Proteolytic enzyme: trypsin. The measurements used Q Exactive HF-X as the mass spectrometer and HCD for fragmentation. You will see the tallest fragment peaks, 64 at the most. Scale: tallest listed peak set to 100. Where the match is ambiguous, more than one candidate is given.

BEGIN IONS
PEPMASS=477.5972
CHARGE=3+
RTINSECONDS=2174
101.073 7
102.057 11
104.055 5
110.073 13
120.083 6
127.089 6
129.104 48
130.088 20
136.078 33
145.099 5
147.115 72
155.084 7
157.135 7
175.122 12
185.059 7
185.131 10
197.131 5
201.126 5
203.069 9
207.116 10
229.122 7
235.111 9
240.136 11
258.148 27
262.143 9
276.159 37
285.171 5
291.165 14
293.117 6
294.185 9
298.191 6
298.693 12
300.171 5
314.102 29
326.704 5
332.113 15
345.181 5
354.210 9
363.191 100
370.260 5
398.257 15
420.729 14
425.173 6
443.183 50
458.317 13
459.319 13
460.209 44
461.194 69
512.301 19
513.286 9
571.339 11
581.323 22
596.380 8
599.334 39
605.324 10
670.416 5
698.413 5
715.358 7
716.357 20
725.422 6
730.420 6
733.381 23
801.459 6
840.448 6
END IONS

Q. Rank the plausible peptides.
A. RAGINSVQELTDK
Posterior probability: 99%
Other candidates: none

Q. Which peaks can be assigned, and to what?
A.
101.073  Imm-Q
102.057  Imm-E
129.104  y1-H2O
130.088  y1-NH3
147.115  y1
262.143  y2
285.171  b3
291.165  b6-H2O++
300.171  b6++
345.181  y3-H2O
363.191  y3
370.260  a4
398.257  b4
512.301  b5
571.339  a6
581.323  b6-H2O
599.334  b6
605.324  y5
716.357  y6-NH3
733.381  y6